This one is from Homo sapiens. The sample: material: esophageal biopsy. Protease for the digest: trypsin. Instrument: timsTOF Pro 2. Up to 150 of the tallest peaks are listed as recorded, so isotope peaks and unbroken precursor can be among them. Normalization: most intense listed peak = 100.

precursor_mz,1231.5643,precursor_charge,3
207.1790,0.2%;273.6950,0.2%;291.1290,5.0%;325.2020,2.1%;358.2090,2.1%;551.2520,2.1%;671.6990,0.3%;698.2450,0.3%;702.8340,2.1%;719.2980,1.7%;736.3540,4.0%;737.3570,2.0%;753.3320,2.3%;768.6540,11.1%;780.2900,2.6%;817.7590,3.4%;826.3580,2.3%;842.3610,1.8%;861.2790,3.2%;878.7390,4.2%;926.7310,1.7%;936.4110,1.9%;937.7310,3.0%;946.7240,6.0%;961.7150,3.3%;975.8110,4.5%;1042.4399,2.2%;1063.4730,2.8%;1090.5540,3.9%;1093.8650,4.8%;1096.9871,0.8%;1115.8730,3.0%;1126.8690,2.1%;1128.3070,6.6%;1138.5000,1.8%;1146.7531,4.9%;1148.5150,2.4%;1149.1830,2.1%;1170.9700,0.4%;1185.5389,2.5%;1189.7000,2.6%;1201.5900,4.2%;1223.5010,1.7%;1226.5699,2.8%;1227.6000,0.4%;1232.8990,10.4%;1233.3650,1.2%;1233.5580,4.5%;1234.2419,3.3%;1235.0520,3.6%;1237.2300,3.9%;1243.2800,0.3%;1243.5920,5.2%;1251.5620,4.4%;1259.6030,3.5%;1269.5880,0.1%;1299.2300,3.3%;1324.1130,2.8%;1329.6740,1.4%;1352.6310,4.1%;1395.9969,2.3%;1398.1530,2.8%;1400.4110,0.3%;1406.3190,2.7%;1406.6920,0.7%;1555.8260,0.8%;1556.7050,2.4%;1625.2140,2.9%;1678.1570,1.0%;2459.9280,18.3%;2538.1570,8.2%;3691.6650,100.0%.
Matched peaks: 358.2090 y3 | 736.3540 y7 | 737.3570 y7 isotope | 842.3610 b9 | 1138.5000 y11-NH3 | 1226.5699 y12 | 1259.6030 y26++ | 1269.5880 b27++ | 1324.1130 y27++ | 1352.6310 y28++ | 1556.7050 y32++ | 2538.1570 b27
Interpretation: TFGGFASSSFGEQ(deam)KPTGTFSSGGGSVASQGFGFSSPNK, probability 0.35; else TFGGFASSSFGEQKPTGTFSSGGGSVASQ(deam)GFGFSSPNK, probability 0.10
Same sequence; the site is what is uncertain.
Observed mass: 3691.671 Da